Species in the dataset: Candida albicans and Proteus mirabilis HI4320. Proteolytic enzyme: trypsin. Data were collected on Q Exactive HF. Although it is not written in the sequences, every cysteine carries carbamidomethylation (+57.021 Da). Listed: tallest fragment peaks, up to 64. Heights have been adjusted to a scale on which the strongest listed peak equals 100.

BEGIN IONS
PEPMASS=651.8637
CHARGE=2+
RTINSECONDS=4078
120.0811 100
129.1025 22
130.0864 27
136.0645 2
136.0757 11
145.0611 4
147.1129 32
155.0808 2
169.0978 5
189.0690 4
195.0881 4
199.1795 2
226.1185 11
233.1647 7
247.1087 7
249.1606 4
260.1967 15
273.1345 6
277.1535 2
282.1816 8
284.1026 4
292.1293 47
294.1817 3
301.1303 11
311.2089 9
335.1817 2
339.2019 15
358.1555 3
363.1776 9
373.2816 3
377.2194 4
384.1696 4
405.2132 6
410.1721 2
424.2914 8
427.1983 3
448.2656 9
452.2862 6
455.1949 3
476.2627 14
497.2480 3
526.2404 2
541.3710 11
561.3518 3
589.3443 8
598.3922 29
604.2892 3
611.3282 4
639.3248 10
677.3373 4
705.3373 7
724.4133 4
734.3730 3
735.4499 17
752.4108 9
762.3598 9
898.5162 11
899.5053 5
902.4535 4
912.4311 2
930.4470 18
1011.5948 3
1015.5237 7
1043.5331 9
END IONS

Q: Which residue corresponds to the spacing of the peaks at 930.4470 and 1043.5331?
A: The interval measures 113.0861 and matches leucine or isoleucine (L/I), residue mass 113.0841.

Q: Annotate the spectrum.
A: y1 +K = 147.1129, y2 +I = 260.1967, y3 +L = 373.2816, y5 +PA = 541.3710, y6 +G = 598.3922, y7 +H = 735.4499, y8 +Y = 898.5162, y9 +I = 1011.5948, b2 +SG = 145.0611, b3 +F = 292.1293, b4 +I = 405.2132, b6 +YH = 705.3373, b7 +G = 762.3598, b9 +PA = 930.4470, b10 +L = 1043.5331, y1-H2O = 129.1025, y1-NH3 = 130.0864, b9-H2O = 912.4311, a4 = 377.2194, a6 = 677.3373, a9 = 902.4535, internal-GP = 155.0808, internal-PA = 169.0978, internal-HG = 195.0881, internal-GPA = 226.1185, internal-IY-CO = 249.1606, internal-YH-CO = 273.1345, internal-IY = 277.1535, internal-PAL = 282.1816, internal-YH = 301.1303, internal-GPAL = 339.2019, internal-HGPA = 363.1776, Imm-F = 120.0811, Imm-Y = 136.0757

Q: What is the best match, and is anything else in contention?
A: SGFIYHGPALIK
Confidence in the match: almost certain